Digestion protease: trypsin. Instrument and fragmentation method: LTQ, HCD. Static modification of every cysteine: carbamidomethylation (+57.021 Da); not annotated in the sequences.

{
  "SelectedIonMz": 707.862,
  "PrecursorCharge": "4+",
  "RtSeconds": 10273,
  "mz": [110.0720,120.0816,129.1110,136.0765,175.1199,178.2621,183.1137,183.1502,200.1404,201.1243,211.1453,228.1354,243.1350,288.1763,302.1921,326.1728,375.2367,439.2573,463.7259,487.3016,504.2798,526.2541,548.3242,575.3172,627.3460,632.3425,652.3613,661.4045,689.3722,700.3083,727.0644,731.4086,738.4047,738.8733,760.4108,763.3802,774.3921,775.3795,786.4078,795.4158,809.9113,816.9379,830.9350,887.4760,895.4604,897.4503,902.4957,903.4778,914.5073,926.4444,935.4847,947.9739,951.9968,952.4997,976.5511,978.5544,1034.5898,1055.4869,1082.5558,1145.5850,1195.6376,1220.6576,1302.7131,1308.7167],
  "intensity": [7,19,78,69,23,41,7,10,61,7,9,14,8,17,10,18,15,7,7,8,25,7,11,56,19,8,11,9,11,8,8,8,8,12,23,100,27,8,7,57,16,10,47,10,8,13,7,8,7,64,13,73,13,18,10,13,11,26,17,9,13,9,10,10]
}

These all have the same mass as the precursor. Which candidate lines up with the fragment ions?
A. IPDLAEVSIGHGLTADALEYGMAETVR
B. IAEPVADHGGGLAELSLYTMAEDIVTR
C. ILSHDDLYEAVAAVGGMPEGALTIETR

Chosen: A (IPDLAEVSIGHGLTADALEYGMAETVR). Series b and y, matched ions: 17 for A, 4 for B and 1 for C.

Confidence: 0.99
Peaks accounted for: 175.1199 y1 +R; 375.2367 y3 +TV; 504.2798 y4 +E; 575.3172 y5 +A; 763.3802 y7 +GM; 926.4444 y8 +Y; 463.7259 y8^2; 1055.4869 y9 +E; 211.1453 b2 +IP; 326.1728 b3 +D; 439.2573 b4 +L; 738.4047 b7 +AEV; 1302.7131 b13; 795.4158 b16^2 +TAD; 830.9350 b17^2 +A; 887.4760 b18^2 +L; 951.9968 b19^2 +E; 786.4078 b16-H2O^2; 183.1502 a2; 183.1137 int(SI-H2O); 201.1243 int(SI); 243.1350 int(LE); 526.2541 int(PDLAE); 110.0720 Imm-H; 136.0765 Imm-Y; 952.4997 b19^2 isotope